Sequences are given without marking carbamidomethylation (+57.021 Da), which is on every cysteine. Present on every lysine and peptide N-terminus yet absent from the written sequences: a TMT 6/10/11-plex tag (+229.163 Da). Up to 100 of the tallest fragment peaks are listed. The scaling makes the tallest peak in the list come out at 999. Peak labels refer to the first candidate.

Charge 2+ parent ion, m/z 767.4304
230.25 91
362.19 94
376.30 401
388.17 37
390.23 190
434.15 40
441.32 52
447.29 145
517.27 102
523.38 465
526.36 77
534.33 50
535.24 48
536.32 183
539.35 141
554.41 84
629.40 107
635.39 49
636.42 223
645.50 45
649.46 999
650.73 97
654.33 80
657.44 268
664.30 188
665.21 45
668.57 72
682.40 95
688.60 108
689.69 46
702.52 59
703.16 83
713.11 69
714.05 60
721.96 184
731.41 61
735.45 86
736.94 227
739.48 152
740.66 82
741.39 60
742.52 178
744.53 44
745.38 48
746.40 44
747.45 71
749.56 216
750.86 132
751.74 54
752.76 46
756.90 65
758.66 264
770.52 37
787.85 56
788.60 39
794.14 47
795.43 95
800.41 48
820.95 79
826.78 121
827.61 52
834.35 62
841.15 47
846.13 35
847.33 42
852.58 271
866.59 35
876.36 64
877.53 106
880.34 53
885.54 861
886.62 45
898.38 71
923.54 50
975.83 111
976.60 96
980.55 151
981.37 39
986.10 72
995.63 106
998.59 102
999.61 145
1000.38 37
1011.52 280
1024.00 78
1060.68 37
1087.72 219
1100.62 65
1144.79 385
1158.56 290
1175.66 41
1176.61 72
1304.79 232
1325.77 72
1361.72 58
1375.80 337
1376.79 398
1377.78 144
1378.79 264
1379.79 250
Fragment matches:
| m/z | ion |
|---|---|
| 362.19 | a1 |
| 376.30 | y1 |
| 390.23 | b1 |
| 447.29 | b2 |
| 526.36 | b3-H2O |
| 536.32 | y2 |
| 629.40 | a4 |
| 649.46 | y3 |
| 657.44 | b4 |
| 742.52 | a5 |
| 747.45 | y4-NH3 |
| 758.66 | prec-H2O++ |
| 770.52 | b5 |
| 877.53 | y5 |
| 885.54 | b6 |
| 886.62 | b6 isotope |
| 980.55 | b7-H2O |
| 981.37 | b7-H2O isotope |
| 998.59 | b7 |
| 1087.72 | y7 |
| 1144.79 | y8 |
| 1158.56 | b8 |
ID: CGPLIDLCK
Posterior probability: 99%
Elemental formula: C61[13C]8H118N14[15N]2O18S2
Monoisotopic mass: 1532.8461 Da
Mass error: +0.1 ppm
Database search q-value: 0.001
Precursor neutral mass: 1532.846 Da

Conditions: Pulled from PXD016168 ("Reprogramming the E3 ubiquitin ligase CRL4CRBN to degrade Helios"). Source organism: Homo sapiens. Sample details: run type: fraction series; strain: Jurkat; material: cells; health: T-cell acute lymphoblastic leukemia cell line; time: 4 hours; tmt channels: vehicle (DMSO) x3, ALV1 1 µM, ALV2 1 µM; fraction: 23. The proteins underwent trypsin digestion. Mass spectrometer Orbitrap Fusion Lumos, fragmentation CID. Low-resolution MS/MS; allow 0.5 m/z on fragment masses.